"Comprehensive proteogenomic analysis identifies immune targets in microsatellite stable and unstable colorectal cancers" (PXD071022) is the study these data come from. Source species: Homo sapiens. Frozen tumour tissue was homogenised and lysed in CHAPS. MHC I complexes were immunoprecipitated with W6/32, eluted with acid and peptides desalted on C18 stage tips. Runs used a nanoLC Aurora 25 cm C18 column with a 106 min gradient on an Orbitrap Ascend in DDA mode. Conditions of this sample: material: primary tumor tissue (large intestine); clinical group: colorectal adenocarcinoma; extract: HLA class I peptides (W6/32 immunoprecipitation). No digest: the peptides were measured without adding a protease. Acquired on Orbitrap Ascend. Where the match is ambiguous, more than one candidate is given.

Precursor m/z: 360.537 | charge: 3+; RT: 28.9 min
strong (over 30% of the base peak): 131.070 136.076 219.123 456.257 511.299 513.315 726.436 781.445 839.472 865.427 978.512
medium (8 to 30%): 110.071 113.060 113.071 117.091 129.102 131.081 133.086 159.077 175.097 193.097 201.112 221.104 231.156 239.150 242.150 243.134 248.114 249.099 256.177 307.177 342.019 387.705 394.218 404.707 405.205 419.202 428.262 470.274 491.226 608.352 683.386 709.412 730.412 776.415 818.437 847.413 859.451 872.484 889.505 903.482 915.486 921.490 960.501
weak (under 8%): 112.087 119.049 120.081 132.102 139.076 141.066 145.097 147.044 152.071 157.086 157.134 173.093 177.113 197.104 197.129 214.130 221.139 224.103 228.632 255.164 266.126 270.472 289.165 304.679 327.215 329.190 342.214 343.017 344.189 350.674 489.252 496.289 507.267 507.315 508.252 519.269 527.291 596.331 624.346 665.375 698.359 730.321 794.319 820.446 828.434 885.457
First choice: VRAEVQHQL
Confidence: fairly confident, 90%
Modified residues: none
Molecular formula: C46H78N16O14
Matched intensity: 13%
Backbone bonds with an ion: 6 of 8
Protein match: Enhancer of mRNA-decapping protein 4 (EDC4, Q6P2E9)
Protein's organism: Homo sapiens
Precursor neutral mass: 1078.589 Da
Peak annotations:
m/z 110.071: Imm-H
m/z 112.087: Imm-R-NH3
m/z 120.081: b2-NH3++
m/z 132.102: y1
m/z 228.632: b4++
m/z 239.150: b2-NH3
m/z 242.150: y2-H2O
m/z 243.134: y2-NH3
m/z 256.177: b2
m/z 327.215: b3
m/z 428.262: a4
m/z 456.257: b4
m/z 507.267: y4-H2O
m/z 508.252: y4-NH3
m/z 624.346: y5
m/z 665.375: b6-H2O
m/z 683.386: b6
m/z 820.446: b7